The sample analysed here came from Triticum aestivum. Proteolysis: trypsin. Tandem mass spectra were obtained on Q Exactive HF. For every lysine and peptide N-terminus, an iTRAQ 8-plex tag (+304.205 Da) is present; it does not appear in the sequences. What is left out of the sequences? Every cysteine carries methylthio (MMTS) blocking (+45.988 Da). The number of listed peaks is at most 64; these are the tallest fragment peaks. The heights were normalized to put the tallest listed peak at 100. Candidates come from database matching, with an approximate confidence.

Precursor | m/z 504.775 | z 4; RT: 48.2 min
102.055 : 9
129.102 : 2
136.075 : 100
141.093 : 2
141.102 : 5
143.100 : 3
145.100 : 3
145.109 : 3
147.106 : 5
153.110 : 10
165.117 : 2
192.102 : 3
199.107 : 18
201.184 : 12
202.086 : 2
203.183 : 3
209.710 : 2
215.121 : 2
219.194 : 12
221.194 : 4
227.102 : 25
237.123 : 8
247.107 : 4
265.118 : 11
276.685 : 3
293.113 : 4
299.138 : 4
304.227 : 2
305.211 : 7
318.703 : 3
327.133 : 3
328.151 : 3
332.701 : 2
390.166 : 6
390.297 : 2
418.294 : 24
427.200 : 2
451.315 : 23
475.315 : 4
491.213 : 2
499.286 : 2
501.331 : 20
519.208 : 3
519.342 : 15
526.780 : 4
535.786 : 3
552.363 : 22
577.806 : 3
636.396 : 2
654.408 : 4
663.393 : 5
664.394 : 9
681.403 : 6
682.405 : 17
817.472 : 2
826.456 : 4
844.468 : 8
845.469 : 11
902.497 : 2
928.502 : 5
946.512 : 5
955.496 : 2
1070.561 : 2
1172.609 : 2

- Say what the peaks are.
  451.315 (y1); 552.363 (y2); 276.685 (y2^2); 681.403 (y3); 844.468 (y4); 1070.561 (y6); 535.786 (y6^2); 418.294 (b1); 519.342 (b2); 682.405 (b3); 845.469 (b4); 946.512 (b5); 1172.609 (b7); 663.393 (y3-18); 826.456 (y4-18); 955.496 (y5-18); 526.780 (y6-18^2); 501.331 (b2-18); 664.394 (b3-18); 928.502 (b5-18); 390.297 (a1); 654.408 (a3); 817.472 (a4); 199.107 (int. TP); 227.102 (int. PE); 237.123 (int. TY-28); 247.107 (int. TY-18); 265.118 (int. TY); 293.113 (int. EY); 299.138 (int. YY-28); 327.133 (int. YY); 328.151 (int. TPE); 390.166 (int. PEY); 491.213 (int. YTPE); 519.208 (int. PEYE); 102.055 (E immonium); 136.075 (Y immonium); 305.211 (intact tag)

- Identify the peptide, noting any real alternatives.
  LTYYTPEYETK
Conf.: confident
Other possibilities: none

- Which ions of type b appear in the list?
  b1, b2, b3, b4, b5 and b7.

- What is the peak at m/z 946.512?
  m/z 946.512 = b5; the first 5 residues (LTYYT), charge 1+.

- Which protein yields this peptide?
  Ribulose bisphosphate carboxylase large chain (rbcL, P11383), residues 22 to 32; it is shared, with other genes numbering 8.